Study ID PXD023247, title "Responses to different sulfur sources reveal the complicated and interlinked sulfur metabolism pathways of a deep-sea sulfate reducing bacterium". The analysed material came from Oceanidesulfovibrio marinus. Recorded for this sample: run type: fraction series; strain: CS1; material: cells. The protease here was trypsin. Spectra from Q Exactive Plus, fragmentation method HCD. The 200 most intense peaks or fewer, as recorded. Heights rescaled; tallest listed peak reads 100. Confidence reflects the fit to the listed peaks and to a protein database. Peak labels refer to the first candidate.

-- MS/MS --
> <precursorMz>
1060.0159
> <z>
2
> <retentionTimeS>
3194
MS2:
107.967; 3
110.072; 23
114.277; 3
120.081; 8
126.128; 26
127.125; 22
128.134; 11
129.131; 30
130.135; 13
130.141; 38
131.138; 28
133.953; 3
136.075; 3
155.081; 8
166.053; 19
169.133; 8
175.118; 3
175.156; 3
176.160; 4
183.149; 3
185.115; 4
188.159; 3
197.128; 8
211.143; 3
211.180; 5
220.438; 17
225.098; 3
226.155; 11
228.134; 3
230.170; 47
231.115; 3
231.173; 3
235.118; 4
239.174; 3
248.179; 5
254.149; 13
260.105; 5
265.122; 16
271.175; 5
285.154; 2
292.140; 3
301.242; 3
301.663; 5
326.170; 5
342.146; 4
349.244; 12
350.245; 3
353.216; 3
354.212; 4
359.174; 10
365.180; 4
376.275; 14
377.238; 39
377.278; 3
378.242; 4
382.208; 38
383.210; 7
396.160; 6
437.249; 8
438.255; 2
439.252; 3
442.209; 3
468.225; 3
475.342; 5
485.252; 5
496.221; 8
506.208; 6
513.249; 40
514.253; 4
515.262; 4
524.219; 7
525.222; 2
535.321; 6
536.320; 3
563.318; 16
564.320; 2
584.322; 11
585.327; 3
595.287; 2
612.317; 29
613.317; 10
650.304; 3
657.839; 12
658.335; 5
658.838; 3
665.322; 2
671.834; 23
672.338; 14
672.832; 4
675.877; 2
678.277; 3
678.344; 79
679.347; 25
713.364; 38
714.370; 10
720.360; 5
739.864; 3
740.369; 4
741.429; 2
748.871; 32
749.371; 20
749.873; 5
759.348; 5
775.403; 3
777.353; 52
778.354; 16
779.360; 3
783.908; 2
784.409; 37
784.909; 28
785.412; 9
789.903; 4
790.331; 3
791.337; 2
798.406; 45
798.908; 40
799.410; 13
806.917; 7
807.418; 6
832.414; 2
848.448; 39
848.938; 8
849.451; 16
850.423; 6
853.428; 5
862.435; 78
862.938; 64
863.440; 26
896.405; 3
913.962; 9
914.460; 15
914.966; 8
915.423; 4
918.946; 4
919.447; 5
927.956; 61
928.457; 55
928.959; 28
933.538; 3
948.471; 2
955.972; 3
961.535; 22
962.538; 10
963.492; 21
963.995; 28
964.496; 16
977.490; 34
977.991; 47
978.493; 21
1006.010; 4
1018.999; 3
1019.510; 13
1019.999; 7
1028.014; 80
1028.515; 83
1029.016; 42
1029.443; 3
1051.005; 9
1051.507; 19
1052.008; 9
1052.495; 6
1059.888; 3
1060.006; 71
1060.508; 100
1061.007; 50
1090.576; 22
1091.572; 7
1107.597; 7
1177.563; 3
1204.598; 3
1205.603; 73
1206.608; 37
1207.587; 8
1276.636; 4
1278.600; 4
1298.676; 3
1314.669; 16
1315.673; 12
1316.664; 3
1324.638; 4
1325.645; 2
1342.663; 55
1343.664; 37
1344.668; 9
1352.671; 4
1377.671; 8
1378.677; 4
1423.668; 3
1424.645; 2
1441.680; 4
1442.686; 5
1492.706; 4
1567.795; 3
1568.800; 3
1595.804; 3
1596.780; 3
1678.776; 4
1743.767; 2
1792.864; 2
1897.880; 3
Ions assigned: 166.053 y1 +M(ox), 265.122 y2 +V, 396.160 y3 +M, 524.219 y4 +Q, 1029.443 y9, 1441.680 y13, 377.238 b1 +(tmt)-F, 563.318 b2 +W, 678.344 b3 +D, 848.448 b5 +VA, 961.535 b6 +L, 1090.576 b7 +E, 1205.603 b8 +D, 1342.663 b9 +H, 671.834 b9^2, 720.360 b10^2 +P, 748.871 b11^2 +G, 1595.804 b12 +V, 798.406 b12^2, 862.435 b13^2 +Q, 927.956 b14^2 +M, 977.490 b15^2 +V, 506.208 y4-H2O, 713.364 y7-CH4SO, 850.423 y8-CH4SO, 1423.668 y13-H2O, 1424.645 y13-NH3, 1492.706 y14-CH4SO, 739.864 b11-H2O^2, 853.428 b13-H2O^2, 918.946 b14-H2O^2, 919.447 b14-NH3^2, 349.244 a1, 535.321 a2, 933.538 a6, 1314.669 a9, 1028.014 p-CH4SO^2, 1051.005 p-H2O^2, 1051.507 p-NH3^2, 1060.006 p^2, 155.081 internal-PG, 228.134 internal-VQ, 231.115 internal-MV, 235.118 internal-HP, 254.149 internal-PGV, 260.105 internal-QM, 285.154 internal-GVQ, 292.140 internal-HPG, 359.174 internal-VQM, 382.208 internal-PGVQ, 513.249 internal-PGVQM, 612.317 internal-PGVQMV, 110.072 immonium H, 120.081 immonium F, 230.170 tag ion, 126.128 tag reporter, 127.125 tag reporter, 128.134 tag reporter, 129.131 tag reporter, 130.135 tag reporter, 130.141 tag reporter, 131.138 tag reporter, 231.173 tag ion isotope, 350.245 a1 isotope, 378.242 b1 isotope, 383.210 internal-PGVQ isotope, 514.253 internal-PGVQM isotope, 525.222 y4 isotope, 536.320 a2 isotope, 564.320 b2 isotope, 613.317 internal-PGVQMV isotope, 672.338 b9^2 isotope, 679.347 b3 isotope, 714.370 y7-CH4SO isotope, 740.369 b11-H2O^2 isotope, 749.371 b11^2 isotope, 749.873 b11^2 2nd isotope, 798.908 b12^2 isotope, 799.410 b12^2 2nd isotope, 849.451 b5 isotope, 862.938 b13^2 isotope, 863.440 b13^2 2nd isotope, 928.457 b14^2 isotope, 928.959 b14^2 2nd isotope, 962.538 b6 isotope, 977.991 b15^2 isotope, 978.493 b15^2 2nd isotope, 1028.515 p-CH4SO^2 isotope, 1029.016 p-CH4SO^2 2nd isotope, 1052.008 p-NH3^2 isotope, 1060.508 p^2 isotope, 1061.007 p^2 2nd isotope, 1091.572 b7 isotope, 1206.608 b8 isotope, 1315.673 a9 isotope, 1343.664 b9 isotope, 1344.668 b9 2nd isotope, 1442.686 y13 isotope
Best hit: (tmt)-FWDVALEDHPGVQMVM(ox)
P(correct): 99%
Mods: a TMT 6/10/11-plex tag on the N-terminus and oxidation on M16
Elemental formula: C93[13C]4H144N21[15N]O27S2
Monoisotopic mass: 2118.0117 Da
Matched intensity: 77%
Bonds covered: 14 of 15
Protein match: sulfate adenylyltransferase (sat, A0A6P1ZKR7)
Species: Oceanidesulfovibrio marinus
Termini: one end was not made by the enzyme